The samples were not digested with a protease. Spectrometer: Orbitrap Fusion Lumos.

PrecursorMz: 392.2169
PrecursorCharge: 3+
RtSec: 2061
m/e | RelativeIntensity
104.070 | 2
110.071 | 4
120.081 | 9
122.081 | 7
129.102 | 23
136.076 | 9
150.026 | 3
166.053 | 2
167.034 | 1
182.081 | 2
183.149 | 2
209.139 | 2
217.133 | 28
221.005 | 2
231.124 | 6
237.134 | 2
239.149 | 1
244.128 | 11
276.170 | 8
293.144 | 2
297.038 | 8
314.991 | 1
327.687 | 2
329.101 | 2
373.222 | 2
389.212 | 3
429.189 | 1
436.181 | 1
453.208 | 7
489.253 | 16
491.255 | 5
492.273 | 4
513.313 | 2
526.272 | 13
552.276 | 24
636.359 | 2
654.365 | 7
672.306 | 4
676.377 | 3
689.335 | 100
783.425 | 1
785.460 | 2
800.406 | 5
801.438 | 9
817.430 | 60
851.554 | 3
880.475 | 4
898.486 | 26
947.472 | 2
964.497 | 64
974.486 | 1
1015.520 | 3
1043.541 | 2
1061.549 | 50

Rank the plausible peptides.
- LPFKHVRDY (high)

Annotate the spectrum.
110.071 Imm-H; 120.081 Imm-F; 136.076 Imm-Y; 182.081 y1; 183.149 a2; 209.139 int(HV-28); 237.134 int(HV); 276.170 int(FK); 373.222 int(PFK); 436.181 y3-17; 453.208 y3; 552.276 y4; 672.306 y5-17; 689.335 y5; 800.406 y6-17; 817.430 y6; 947.472 y7-17; 964.497 y7; 1043.541 y8-18; 1061.549 y8

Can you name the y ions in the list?
y1, y3, y4, y5, y6, y7 and y8.